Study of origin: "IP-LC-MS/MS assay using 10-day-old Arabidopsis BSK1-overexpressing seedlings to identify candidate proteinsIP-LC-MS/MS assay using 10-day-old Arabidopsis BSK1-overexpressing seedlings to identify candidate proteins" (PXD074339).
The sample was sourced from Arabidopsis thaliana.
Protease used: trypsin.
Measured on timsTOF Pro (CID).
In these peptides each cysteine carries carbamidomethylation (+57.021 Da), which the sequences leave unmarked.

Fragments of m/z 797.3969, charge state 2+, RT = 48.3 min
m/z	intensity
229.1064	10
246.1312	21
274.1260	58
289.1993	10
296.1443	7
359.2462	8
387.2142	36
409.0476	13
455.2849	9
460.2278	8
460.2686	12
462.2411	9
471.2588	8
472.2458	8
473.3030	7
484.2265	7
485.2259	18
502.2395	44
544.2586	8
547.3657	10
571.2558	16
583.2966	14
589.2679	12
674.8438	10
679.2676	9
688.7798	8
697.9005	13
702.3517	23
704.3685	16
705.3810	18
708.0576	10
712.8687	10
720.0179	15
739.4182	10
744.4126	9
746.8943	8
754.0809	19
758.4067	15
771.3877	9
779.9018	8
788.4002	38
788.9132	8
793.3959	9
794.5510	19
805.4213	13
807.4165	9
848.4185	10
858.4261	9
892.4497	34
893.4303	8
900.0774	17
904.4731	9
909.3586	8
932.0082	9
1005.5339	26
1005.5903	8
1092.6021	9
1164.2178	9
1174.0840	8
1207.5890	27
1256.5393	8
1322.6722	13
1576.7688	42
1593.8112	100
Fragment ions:
359.2462 → y3
704.3685 → y6
805.4213 → y7
892.4497 → y8
1005.5339 → y9
1207.5890 → y11
274.1260 → b2
387.2142 → b3
502.2395 → b4
589.2679 → b5
702.3517 → b6
484.2265 → b4-18
571.2558 → b5-18
771.3877 → b7-18
246.1312 → a2
788.4002 → p-18^2+
Candidates, best first:
- CLLDSLSTEESALR - 0.99
Modified residues: only the fixed ones
Formula: C65H112N18O26S
Error: +4.8 ppm
Share of listed intensity explained: 38%
Backbone bonds with an ion: 8 of 13
Neutral mass: 1592.779 Da
Order not fixed by the main ion series: C1-L2, E9-S11, A12-R14